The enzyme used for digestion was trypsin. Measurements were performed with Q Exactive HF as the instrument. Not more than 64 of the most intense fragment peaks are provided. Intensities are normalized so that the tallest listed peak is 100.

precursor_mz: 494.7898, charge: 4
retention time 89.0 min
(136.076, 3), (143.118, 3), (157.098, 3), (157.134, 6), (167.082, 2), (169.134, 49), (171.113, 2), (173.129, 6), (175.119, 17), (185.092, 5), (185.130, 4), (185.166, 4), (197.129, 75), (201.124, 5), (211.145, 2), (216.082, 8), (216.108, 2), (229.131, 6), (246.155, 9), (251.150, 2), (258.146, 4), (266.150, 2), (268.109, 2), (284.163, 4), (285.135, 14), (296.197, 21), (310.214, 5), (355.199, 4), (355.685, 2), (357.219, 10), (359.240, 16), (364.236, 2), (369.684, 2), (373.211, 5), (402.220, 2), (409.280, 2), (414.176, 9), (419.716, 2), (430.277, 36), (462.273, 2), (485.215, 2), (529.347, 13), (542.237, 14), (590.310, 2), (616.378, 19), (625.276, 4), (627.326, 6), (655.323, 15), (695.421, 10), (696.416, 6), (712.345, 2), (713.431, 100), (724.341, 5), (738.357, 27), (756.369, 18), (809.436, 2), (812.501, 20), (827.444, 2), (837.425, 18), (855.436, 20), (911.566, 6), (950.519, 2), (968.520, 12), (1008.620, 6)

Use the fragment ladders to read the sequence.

At charge 4+, a precursor m/z of 494.7898 gives a neutral mass of 1975.130 Da.

Take water plus a proton (19.018) as the start and read the y series from the C-terminus:
y1 175.119: +156.101 = R
y2 246.155: +71.036 = A
y3 359.240: +113.085 = L/I
y4 430.277: +71.037 = A
y5 529.347: +99.070 = V
y6 616.378: +87.031 = S
y7 713.431: +97.053 = P
y8 812.501: +99.070 = V
y9 911.566: +99.065 = V
y10 1008.620: +97.054 = P
The gap from the last y ion to the whole peptide (MH+) is 967.52, which corresponds to a gap of unknown composition

b ladder (N-terminus first), start = proton (1.007):
b2 285.135: +284.128 = possibly F + H
b3 414.176: +129.041 = E
b4 485.215: +71.039 = A
b5 542.237: +57.022 = G
b6 655.323: +113.086 = L/I
b7 756.369: +101.046 = T
b8 855.436: +99.067 = V
b9 968.520: +113.084 = L/I

What the steps support is [284.128]EAGLTVLPVVPSVALAR; they leave the rest open. Each L may be isoleucine.

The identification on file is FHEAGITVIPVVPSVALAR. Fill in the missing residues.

The gap of 284.128 is FH, calculated 284.127.
Calculated mass 1975.125 Da; observed 1975.130 Da.

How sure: almost certain
Fragment assignments:
mz,ion
143.118,GI-CO internal
157.098,PS-CO internal
157.134,AL-CO internal
167.082,PS-H2O internal
169.134,PV-CO internal
171.113,GI internal
173.129,TV-CO internal
175.119,y1+
185.092,PS internal
185.130,AL internal
197.129,PV internal
201.124,TV internal
211.145,IP internal
229.131,y2-NH3+
246.155,y2+
258.146,SVA internal
266.150,VPS-H2O internal
284.163,VPS internal
285.135,b2+
296.197,PVV internal
310.214,VIP internal
355.199,PSVA internal
357.219,y7++
359.240,y3+
369.684,b7-H2O++
409.280,VIPV internal
414.176,b3+
430.277,y4+
485.215,b4+
529.347,y5+
542.237,b5+
616.378,y6+
627.326,a6+
655.323,b6+
695.421,y7-H2O+
713.431,y7+
738.357,b7-H2O+
756.369,b7+
812.501,y8+
827.444,a8+
837.425,b8-H2O+
855.436,b8+
911.566,y9+
950.519,b9-H2O+
968.520,b9+
1008.620,y10+